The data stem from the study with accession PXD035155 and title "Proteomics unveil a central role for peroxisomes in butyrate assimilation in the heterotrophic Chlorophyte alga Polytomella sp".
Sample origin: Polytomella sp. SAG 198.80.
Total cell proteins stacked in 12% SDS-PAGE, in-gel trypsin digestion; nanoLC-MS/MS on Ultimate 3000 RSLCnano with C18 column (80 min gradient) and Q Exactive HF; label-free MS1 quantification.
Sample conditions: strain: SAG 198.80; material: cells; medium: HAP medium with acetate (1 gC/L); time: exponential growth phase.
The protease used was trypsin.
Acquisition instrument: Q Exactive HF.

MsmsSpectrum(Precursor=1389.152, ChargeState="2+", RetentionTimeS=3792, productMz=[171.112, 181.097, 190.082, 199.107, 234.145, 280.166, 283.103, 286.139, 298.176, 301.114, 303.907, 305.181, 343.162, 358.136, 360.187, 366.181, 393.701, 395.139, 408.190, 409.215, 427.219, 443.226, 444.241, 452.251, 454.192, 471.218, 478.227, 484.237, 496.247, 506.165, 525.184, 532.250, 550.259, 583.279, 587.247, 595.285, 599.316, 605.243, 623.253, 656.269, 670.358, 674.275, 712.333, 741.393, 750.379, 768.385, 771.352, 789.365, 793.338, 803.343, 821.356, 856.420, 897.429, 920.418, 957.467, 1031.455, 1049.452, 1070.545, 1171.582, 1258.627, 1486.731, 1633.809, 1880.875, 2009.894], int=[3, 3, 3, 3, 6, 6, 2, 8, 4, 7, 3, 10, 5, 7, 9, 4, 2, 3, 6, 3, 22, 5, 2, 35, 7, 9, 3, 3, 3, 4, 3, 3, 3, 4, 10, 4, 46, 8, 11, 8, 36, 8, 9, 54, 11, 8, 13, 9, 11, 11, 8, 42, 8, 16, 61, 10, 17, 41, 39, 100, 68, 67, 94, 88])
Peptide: GLN(+0.98)GQPTVEC(+57.02)SFVESTLTDAAFFASK (very high)
Matched intensity: 82%
Cleavages seen: 19 of 25
From protein: Malate dehydrogenase (PPAR00522_LOCUS17819, A0A6U0Y689)
Residues whose order the peaks leave open: G1-L2, P6-V8, C10-S11, V13-E14, S25-K26
What each peak is: 234.145 is y2; 305.181 is y3; 452.251 is y4; 599.316 is y5; 670.358 is y6; 741.393 is y7; 856.420 is y8; 957.467 is y9; 1070.545 is y10; 1171.582 is y11; 1258.627 is y12; 1486.731 is y14; 1633.809 is y15; 1880.875 is y17; 2009.894 is y18; 171.112 is b2; 286.139 is b3; 343.162 is b4; 471.218 is b5; 768.385 is b8; 897.429 is b9; 454.192 is b5-NH3; 550.259 is b6-H2O; 750.379 is b8-H2O; 443.226 is a5; 181.097 is internal PT-H2O; 199.107 is internal PT; 280.166 is internal PTV-H2O; 298.176 is internal PTV; 301.114 is internal N(+0.98)GQ; 366.181 is internal AFF; 395.139 is internal C(+57.02)SF; 427.219 is internal PTVE; 587.247 is internal PTVEC(+57.02); 674.275 is internal PTVEC(+57.02)S